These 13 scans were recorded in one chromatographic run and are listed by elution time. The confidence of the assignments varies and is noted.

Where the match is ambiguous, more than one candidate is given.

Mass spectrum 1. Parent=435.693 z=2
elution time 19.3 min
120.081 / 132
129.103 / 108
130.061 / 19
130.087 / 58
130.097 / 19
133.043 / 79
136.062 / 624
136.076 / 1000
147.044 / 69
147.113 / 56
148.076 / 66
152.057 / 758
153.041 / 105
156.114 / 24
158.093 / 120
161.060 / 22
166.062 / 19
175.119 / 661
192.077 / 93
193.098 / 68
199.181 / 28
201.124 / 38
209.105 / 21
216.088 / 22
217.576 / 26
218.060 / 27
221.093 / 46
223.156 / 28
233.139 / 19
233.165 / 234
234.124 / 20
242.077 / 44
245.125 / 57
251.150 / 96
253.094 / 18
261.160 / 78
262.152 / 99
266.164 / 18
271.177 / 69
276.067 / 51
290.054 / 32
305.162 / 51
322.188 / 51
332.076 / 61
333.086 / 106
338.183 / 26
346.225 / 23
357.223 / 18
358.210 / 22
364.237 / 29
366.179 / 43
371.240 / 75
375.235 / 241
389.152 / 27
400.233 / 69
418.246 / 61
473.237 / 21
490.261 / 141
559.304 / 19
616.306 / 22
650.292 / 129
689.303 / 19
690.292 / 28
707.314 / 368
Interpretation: YGC[Carbamidomethyl]DISR
Confidence: 0.99
Modifications: carbamidomethylation on C3
Backbone bonds with an ion: 6 of 6
Protein's organism: Proteus mirabilis
Precursor neutral mass: 869.371 Da
Residues the ladder does not order: none
Fragment matches: immonium C(cam) = 133.043, immonium Y = 136.076, y1-17 = 158.093, y1 = 175.119, a2 = 193.098, int IS = 201.124, int GC[Carbamidomethyl] = 218.060, b2 = 221.093, y2-17 = 245.125, y2 = 262.152, int C[Carbamidomethyl]D = 276.067, int GC[Carbamidomethyl]D = 333.086, y3-18 = 357.223, y3-17 = 358.210, y3 = 375.235, int C[Carbamidomethyl]DI = 389.152, y4-17 = 473.237, y4 = 490.261, y5 = 650.292, y6-18 = 689.303, y6-17 = 690.292, y6 = 707.314

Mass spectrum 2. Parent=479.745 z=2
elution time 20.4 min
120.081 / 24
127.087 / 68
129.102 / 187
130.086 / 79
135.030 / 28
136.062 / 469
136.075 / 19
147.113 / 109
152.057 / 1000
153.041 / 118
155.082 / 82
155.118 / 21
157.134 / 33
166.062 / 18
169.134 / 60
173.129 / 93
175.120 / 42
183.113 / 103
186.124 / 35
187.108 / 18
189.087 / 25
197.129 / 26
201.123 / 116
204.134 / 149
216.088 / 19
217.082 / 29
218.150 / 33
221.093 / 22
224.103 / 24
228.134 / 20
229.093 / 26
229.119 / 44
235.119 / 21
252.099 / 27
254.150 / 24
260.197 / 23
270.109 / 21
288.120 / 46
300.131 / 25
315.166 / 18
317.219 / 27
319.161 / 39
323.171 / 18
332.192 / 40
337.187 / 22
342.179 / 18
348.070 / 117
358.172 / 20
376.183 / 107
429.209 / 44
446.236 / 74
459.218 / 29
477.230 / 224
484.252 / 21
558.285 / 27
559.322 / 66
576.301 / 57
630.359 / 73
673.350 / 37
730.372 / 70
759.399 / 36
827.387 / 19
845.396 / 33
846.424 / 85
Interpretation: LDGPVTGN[Deamidated]GK
Confidence: 0.99
Modifications: deamidation on N8
Backbone bonds with an ion: 9 of 9
Protein's organism: Proteus mirabilis
Precursor neutral mass: 957.475 Da
Residues the ladder does not order: none
Fragment matches: y1-18 = 129.102, y1-17 = 130.086, y1 = 147.113, y2-18 = 186.124, y2-17 = 187.108, a2 = 201.123, y2 = 204.134, b2 = 229.119, int GPV = 254.150, int DGP = 270.109, y3 = 319.161, y4-18 = 358.172, y4 = 376.183, y5-18 = 459.218, y5 = 477.230, y6-18 = 558.285, y6 = 576.301, y7 = 673.350, y8 = 730.372, y9-18 = 827.387, y9 = 845.396

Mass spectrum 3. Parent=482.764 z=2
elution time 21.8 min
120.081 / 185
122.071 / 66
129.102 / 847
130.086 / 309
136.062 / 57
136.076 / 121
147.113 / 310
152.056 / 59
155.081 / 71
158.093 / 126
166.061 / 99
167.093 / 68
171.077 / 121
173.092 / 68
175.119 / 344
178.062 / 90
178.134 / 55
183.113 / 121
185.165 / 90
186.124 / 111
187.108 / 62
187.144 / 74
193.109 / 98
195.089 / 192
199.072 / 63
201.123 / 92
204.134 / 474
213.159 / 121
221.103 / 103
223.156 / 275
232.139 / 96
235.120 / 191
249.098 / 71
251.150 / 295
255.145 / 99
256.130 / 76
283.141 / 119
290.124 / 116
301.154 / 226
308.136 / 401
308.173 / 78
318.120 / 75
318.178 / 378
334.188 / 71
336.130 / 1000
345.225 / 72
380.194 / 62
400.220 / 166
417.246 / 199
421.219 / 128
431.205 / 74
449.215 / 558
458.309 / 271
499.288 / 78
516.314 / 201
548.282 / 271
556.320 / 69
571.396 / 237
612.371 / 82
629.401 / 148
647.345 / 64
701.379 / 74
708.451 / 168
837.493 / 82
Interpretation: [Delta:H(2)C(2)]-DGHLVVNGK
Confidence: 0.90
Modifications: an acetaldehyde adduct on the N-terminus
Backbone bonds with an ion: 7 of 8
Protein's organism: Proteus mirabilis
Precursor neutral mass: 963.513 Da
Residues the ladder does not order: D1-G2
Fragment matches: y1-18 = 129.102, y1-17 = 130.086, y1 = 147.113, int GH-28 = 167.093, a2 = 171.077, int LV-28 = 185.165, y2-18 = 186.124, y2-17 = 187.108, int GH = 195.089, b2 = 199.072, y2 = 204.134, int LV = 213.159, int HL-28 = 223.156, int HL = 251.150, y3-17 = 301.154, a3 = 308.136, int GHL = 308.173, b3-18 = 318.120, y3 = 318.178, b3 = 336.130, y4-17 = 400.220, y4 = 417.246, a4 = 421.219, b4-18 = 431.205, b4 = 449.215, y5-17 = 499.288, y5 = 516.314, b5 = 548.282, y6-17 = 612.371, y6 = 629.401, b6 = 647.345

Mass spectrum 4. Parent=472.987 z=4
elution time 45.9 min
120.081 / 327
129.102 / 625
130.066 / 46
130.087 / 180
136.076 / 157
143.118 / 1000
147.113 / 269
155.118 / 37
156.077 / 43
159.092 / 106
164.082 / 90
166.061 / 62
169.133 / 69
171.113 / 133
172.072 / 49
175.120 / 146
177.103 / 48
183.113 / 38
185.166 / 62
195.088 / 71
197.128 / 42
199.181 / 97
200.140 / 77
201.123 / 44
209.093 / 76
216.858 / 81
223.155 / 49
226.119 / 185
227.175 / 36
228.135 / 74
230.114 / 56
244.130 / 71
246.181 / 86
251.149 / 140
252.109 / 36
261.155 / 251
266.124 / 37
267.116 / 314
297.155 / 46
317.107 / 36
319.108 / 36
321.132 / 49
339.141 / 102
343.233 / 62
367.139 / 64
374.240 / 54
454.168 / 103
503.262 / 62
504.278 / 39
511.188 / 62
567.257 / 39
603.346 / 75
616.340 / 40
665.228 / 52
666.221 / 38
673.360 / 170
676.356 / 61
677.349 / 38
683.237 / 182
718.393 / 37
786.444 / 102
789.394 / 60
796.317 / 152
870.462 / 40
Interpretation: GLN[Deamidated]GGHSGGDIHLGLGNANK
Confidence: 0.90
Modifications: deamidation on N3
Backbone bonds with an ion: 7 of 19
Protein's organism: Proteus mirabilis
Precursor neutral mass: 1887.919 Da
Residues the ladder does not order: G1-L2, N3-H12, G16-A18
Fragment matches: y1-18 = 129.102, y1-17 = 130.087, a2 = 143.118, y1 = 147.113, b2 = 171.113, int GLG = 228.135, y2-17 = 244.130, int GGH = 252.109, y2 = 261.155, int SGGD = 317.107, int GGHS = 339.141, y5 = 503.262, y6 = 616.340, y7 = 673.360, y8 = 786.444

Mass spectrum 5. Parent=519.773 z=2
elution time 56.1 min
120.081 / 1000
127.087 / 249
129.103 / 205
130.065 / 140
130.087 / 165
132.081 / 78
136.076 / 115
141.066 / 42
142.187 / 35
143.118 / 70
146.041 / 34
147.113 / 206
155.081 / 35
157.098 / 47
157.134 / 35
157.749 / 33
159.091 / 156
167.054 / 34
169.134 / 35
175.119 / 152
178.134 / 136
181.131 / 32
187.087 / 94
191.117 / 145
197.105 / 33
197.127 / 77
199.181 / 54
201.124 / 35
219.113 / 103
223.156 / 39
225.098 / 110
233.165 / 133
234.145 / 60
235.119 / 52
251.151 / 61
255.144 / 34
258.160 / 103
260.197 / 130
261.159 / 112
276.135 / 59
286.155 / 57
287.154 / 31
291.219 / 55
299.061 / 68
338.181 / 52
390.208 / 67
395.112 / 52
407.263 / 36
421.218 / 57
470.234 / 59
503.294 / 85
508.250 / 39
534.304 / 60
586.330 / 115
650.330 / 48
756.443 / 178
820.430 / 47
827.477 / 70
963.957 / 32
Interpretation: FAGLM[Oxidation]LQSR
Confidence: 0.85
Modifications: oxidation on M5
Backbone bonds with an ion: 6 of 8
Protein's organism: Proteus mirabilis
Precursor neutral mass: 1037.531 Da
Residues the ladder does not order: F1-A2, Q7-S8
Fragment matches: immonium F = 120.081, y1 = 175.119, a2 = 191.117, b2 = 219.113, b3 = 276.135, y3 = 390.208, y4 = 503.294, y5-64 = 586.330, y5 = 650.330, y7 = 820.430, y8-64 = 827.477

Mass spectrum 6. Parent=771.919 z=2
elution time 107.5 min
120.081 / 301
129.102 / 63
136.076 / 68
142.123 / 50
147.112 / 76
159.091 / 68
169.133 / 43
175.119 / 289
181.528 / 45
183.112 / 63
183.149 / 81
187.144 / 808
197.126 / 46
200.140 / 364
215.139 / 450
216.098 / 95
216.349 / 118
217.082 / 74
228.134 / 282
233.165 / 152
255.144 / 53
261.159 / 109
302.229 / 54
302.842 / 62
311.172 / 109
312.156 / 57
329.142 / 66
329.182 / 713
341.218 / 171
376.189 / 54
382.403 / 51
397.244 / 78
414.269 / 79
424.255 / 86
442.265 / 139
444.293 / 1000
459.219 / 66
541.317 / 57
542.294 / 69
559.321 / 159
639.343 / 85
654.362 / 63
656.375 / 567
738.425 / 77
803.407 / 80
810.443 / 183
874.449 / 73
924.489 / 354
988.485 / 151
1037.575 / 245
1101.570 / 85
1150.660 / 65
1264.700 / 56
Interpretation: TINLLNAM[Oxidation]PN[Deamidated]GVIR
Confidence: 0.98
Modifications: oxidation on M8 and deamidation on N10
Backbone bonds with an ion: 10 of 13
Protein's organism: Proteus mirabilis
Precursor neutral mass: 1541.823 Da
Residues the ladder does not order: T1-I2, G11-I13
Fragment matches: y1 = 175.119, a2 = 187.144, b2-18 = 197.126, int IN-28 = 200.140, b2 = 215.139, int IN = 228.134, b3-18 = 311.172, b3-17 = 312.156, b3 = 329.182, int INL = 341.218, a4 = 414.269, b4-18 = 424.255, b4 = 442.265, y4 = 444.293, y5-17 = 542.294, y5 = 559.321, y6-17 = 639.343, y6 = 656.375, y7 = 803.407, y8-64 = 810.443, y8 = 874.449, y9-64 = 924.489, y9 = 988.485, y10-64 = 1037.575, y10 = 1101.570, y11-64 = 1150.660, y12-64 = 1264.700

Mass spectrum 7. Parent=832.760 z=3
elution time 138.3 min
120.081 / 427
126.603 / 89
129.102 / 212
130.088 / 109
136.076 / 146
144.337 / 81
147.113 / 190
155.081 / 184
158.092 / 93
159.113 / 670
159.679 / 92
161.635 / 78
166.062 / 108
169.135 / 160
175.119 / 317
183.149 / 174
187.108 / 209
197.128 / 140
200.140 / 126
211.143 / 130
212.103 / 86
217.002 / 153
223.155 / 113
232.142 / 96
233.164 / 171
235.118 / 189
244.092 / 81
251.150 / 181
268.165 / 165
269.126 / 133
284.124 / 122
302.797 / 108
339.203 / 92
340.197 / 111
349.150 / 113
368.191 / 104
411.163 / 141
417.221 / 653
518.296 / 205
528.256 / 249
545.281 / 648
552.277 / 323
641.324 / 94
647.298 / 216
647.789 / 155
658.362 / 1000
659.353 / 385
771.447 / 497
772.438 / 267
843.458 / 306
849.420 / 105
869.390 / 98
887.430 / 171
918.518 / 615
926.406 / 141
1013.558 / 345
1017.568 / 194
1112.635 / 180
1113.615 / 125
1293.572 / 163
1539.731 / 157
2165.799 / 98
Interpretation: SVPGGGVGPHLDQYDVFIIQGQGR
Confidence: 0.90
Modifications: none
Backbone bonds with an ion: 8 of 23
Protein's organism: Proteus mirabilis
Precursor neutral mass: 2495.258 Da
Residues the ladder does not order: S1-V2, P3-V16, G21-Q22
Fragment matches: immonium F = 120.081, immonium Y = 136.076, int PG = 155.081, y1-17 = 158.092, a2 = 159.113, int VP-28 = 169.135, y1 = 175.119, b2 = 187.108, int VP = 197.128, int PGG = 212.103, int HL-28 = 223.155, y2 = 232.142, int PH = 235.118, int DQ = 244.092, int HL = 251.150, int PGGG = 269.126, int PGGGV = 368.191, y4 = 417.221, y5-17 = 528.256, y5 = 545.281, y6 = 658.362, y7 = 771.447, y8 = 918.518

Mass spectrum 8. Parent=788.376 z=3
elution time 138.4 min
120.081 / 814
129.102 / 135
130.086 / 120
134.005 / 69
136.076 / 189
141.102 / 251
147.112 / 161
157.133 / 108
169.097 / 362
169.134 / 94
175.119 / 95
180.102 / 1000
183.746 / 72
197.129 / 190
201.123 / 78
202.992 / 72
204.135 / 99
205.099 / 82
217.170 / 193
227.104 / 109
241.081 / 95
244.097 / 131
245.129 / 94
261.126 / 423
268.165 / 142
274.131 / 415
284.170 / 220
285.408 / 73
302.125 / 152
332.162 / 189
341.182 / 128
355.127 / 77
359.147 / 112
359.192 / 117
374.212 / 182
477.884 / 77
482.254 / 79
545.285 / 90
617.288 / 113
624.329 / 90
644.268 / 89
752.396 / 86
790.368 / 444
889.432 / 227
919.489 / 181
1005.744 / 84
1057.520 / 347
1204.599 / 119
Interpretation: LM[Oxidation]LAN[Deamidated]GAQEVDFPAVGGMNFHK
Confidence: 0.85
Modifications: oxidation on M2 and deamidation on N5
Backbone bonds with an ion: 10 of 21
Protein's organism: Proteus mirabilis
Precursor neutral mass: 2362.106 Da
Residues the ladder does not order: L1-M2, A4-G6, A7-D11, P13-A14, G16-M18, N19-F20
Fragment matches: immonium F = 120.081, y1-18 = 129.102, y1-17 = 130.086, y1 = 147.112, b2-64 = 197.129, b2 = 261.126, int PAV = 268.165, y2 = 284.170, int M[Oxidation]LA = 332.162, b3 = 374.212, y4 = 545.285, b6 = 617.288, b8-64 = 752.396, y7 = 790.368, y8 = 889.432, y10 = 1057.520, y11 = 1204.599

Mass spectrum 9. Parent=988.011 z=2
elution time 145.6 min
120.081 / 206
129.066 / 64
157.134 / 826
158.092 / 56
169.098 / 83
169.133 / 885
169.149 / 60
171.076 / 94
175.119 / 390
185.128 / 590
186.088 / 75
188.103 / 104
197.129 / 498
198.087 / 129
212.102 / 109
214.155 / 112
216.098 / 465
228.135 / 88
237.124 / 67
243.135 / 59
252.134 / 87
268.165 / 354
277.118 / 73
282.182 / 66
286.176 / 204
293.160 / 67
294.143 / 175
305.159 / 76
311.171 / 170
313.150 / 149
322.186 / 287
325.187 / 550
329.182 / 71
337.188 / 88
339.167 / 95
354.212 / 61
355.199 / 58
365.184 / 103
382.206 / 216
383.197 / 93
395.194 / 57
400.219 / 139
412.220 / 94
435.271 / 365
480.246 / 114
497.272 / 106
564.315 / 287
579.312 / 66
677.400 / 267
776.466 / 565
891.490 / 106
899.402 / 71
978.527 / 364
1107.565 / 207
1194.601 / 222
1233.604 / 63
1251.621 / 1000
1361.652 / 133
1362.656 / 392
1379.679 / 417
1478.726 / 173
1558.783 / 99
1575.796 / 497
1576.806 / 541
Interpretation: AITNPVQGSESDVIEIFR
Confidence: 0.99
Modifications: none
Backbone bonds with an ion: 16 of 17
Protein's organism: Proteus mirabilis
Precursor neutral mass: 1974.007 Da
Residues the ladder does not order: A1-I2
Fragment matches: immonium F = 120.081, a2 = 157.134, y1-17 = 158.092, int PV-28 = 169.133, y1 = 175.119, b2 = 185.128, int QG = 186.088, int TN-28 = 188.103, int PV = 197.129, int TN-18 = 198.087, int NP = 212.102, int TN = 216.098, int VQ = 228.135, int IE = 243.135, b3-18 = 268.165, b3 = 286.176, y2-17 = 305.159, int NPV = 311.171, int TNP = 313.150, y2 = 322.186, int PVQ = 325.187, int ITN = 329.182, b4-18 = 382.206, b4-17 = 383.197, b4 = 400.219, int TNPV = 412.220, y3 = 435.271, b5-17 = 480.246, b5 = 497.272, y4 = 564.315, b6-17 = 579.312, y5 = 677.400, y6 = 776.466, y7 = 891.490, y8 = 978.527, y9 = 1107.565, y10 = 1194.601, y11-18 = 1233.604, y11 = 1251.621, y12-17 = 1362.656, y12 = 1379.679, y14-17 = 1558.783, y14 = 1575.796, y14 M+1 = 1576.806

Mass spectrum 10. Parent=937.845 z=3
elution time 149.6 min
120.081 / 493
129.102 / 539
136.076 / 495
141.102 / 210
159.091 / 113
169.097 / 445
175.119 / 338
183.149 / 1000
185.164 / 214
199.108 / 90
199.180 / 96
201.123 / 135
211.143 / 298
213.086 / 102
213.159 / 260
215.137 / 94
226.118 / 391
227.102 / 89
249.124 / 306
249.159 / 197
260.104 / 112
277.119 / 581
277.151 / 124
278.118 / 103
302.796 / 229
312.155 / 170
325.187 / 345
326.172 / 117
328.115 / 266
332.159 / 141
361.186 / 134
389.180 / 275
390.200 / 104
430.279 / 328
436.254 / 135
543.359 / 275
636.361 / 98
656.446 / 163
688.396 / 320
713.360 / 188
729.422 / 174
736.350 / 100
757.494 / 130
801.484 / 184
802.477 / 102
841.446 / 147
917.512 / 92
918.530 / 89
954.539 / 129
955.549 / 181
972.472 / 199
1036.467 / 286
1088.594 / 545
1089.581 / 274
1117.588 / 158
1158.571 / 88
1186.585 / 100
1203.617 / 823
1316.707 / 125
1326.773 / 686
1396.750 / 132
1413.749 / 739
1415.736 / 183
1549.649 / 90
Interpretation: YLKPLNPQYPAIPIN[Deamidated]GNC[Carbamidomethyl]TIIGVVR
Confidence: 0.95
Modifications: deamidation on N15 and carbamidomethylation on C18
Backbone bonds with an ion: 14 of 24
Protein's organism: Proteus mirabilis
Precursor neutral mass: 2810.513 Da
Residues the ladder does not order: Y1-L2, K3-N6, P7-Q8, P10-I12, G16-N17, G22-V24
Fragment matches: immonium Y = 136.076, y1 = 175.119, a2 = 249.159, b2 = 277.151, int PLN = 325.187, int PIN[Deamidated] = 326.172, int YPA = 332.159, int PQY = 389.180, y4 = 430.279, y5 = 543.359, y6 = 656.446, int PLNPQY = 713.360, b6 = 729.422, y7 = 757.494, y8 = 917.512, b8 = 954.539, y10 = 1088.594, b9 = 1117.588, y11-17 = 1186.585, y11 = 1203.617, y12 = 1316.707, y13-17 = 1396.750, y13 = 1413.749

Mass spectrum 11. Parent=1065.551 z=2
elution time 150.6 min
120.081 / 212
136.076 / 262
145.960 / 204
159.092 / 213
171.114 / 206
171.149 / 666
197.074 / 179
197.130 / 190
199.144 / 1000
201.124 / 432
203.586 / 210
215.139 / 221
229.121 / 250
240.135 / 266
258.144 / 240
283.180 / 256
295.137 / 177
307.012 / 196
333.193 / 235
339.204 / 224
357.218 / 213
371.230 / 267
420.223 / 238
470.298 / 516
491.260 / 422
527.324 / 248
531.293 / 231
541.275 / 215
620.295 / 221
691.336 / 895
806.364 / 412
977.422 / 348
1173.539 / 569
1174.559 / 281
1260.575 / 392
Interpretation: VVVTGLGMLSPVGNN[Deamidated]AEASWK
Confidence: 0.90
Close rivals: VVVTGLGMLSPVGN[Deamidated]NAEASWK [0.05]
The doubt is over which residue is modified.
Modifications: deamidation on N15
Backbone bonds with an ion: 10 of 20
Protein's organism: Proteus mirabilis
Precursor neutral mass: 2129.087 Da
Residues the ladder does not order: V3-L9, P11-V12, G13-N14, W20-K21
Fragment matches, assuming the first: immonium W = 159.092, int GL = 171.114, a2 = 171.149, b2 = 199.144, int VT = 201.124, int VTG-18 = 240.135, int VTG = 258.144, y2 = 333.193, y3 = 420.223, y4 = 491.260, y5 = 620.295, y6 = 691.336, y7 = 806.364, y9 = 977.422, y11 = 1173.539, y12 = 1260.575

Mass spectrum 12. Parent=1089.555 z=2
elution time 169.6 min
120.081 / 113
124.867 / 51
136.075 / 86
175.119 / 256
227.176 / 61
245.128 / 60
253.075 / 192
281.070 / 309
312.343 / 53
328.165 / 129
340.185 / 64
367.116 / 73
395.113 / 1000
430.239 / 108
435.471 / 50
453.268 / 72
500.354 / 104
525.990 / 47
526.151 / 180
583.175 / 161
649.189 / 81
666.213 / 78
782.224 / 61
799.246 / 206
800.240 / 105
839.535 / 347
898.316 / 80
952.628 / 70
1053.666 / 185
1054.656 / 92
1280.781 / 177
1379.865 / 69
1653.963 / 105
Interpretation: C[Pyro-carbamidomethyl]HNMGTDVNITLPLEILVR
Confidence: 0.75
Precursor neutral mass: 2177.095 Da
Fragment matches: y1 = 175.119, int IL = 227.176, a2 = 253.075, b2 = 281.070, int PLE = 340.185, a3 = 367.116, b3 = 395.113, int LPLE = 453.268, y4 = 500.354, b4 = 526.151, b5 = 583.175, b6-18 = 666.213, b7-17 = 782.224, b7 = 799.246, y7 = 839.535, b8 = 898.316, y8 = 952.628, y9 = 1053.666, y11 = 1280.781, y12 = 1379.865

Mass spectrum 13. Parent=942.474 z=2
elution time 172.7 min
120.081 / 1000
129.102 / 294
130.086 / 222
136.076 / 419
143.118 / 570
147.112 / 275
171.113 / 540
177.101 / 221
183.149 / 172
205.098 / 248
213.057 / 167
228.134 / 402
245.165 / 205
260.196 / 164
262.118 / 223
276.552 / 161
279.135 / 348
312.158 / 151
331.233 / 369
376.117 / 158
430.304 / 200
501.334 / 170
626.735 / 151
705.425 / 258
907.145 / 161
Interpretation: GIGFGMDEMLQGFAVALK
Confidence: 0.90
Modifications: none
Backbone bonds with an ion: 8 of 17
Protein's organism: Proteus mirabilis
Precursor neutral mass: 1882.933 Da
Residues the ladder does not order: G1-I2, F4-Q11, G12-F13
Fragment matches: immonium F = 120.081, y1-18 = 129.102, y1-17 = 130.086, a2 = 143.118, y1 = 147.112, b2 = 171.113, int GF-28 = 177.101, int GF = 205.098, b3 = 228.134, y2 = 260.196, int GFG = 262.118, y3 = 331.233, int MDE = 376.117, y4 = 430.304, y5 = 501.334, y7 = 705.425

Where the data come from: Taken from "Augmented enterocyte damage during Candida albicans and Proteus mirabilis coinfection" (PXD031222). Species in the dataset: Candida albicans and Proteus mirabilis HI4320. The sample: strain: HI4320; medium: KBM cell culture medium; treatment: none (unconditioned medium); time: 5 h. Digestion enzyme: trypsin. Measurements were performed with Q Exactive HF as the instrument.